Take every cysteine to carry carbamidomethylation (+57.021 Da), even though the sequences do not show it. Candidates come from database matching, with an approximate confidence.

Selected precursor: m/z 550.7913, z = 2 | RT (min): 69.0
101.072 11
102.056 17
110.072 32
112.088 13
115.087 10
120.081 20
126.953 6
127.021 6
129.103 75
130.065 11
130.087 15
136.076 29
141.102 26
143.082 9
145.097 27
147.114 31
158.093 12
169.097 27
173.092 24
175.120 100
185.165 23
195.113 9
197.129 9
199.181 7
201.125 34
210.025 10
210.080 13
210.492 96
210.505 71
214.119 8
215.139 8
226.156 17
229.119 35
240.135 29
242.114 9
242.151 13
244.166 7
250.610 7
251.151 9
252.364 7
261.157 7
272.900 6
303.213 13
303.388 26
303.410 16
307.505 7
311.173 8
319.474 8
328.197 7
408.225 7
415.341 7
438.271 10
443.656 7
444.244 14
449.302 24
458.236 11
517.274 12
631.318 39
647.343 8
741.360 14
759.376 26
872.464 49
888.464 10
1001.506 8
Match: VELQNLNDR (99%)
PTMs: none
Theoretical neutral mass: 1099.5622 Da
Error: +5.3 ppm
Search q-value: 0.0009
Observed mass: 1099.568 Da
Ions assigned:
101.072 11 imm. Q
102.056 17 imm. E
110.072 32 ?
112.088 13 imm. R-NH3
115.087 10 ?
120.081 20 ?
126.953 6 ?
127.021 6 ?
129.103 75 ?
130.065 11 ?
130.087 15 ?
136.076 29 ?
141.102 26 ?
143.082 9 ?
145.097 27 ?
147.114 31 ?
158.093 12 y1-NH3
169.097 27 ?
173.092 24 ?
175.120 100 y1
185.165 23 ?
195.113 9 ?
197.129 9 ?
199.181 7 ?
201.125 34 a2
210.025 10 ?
210.080 13 ?
210.492 96 ?
210.505 71 ?
214.119 8 ?
215.139 8 ?
226.156 17 ?
229.119 35 b2
240.135 29 ?
242.114 9 ?
242.151 13 ?
244.166 7 ?
250.610 7 ?
251.151 9 ?
252.364 7 ?
261.157 7 ?
272.900 6 ?
303.213 13 ?
303.388 26 ?
303.410 16 ?
307.505 7 ?
311.173 8 ?
319.474 8 ?
328.197 7 ?
408.225 7 ?
415.341 7 ?
438.271 10 ?
443.656 7 ?
444.244 14 ?
449.302 24 ?
458.236 11 ?
517.274 12 y4
631.318 39 y5
647.343 8 ?
741.360 14 y6-H2O
759.376 26 y6
872.464 49 y7
888.464 10 ?
1001.506 8 y8

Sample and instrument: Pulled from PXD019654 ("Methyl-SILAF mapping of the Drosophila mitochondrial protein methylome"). The material is from Drosophila melanogaster. Protein digestion was performed with trypsin. The method of fragmentation was HCD.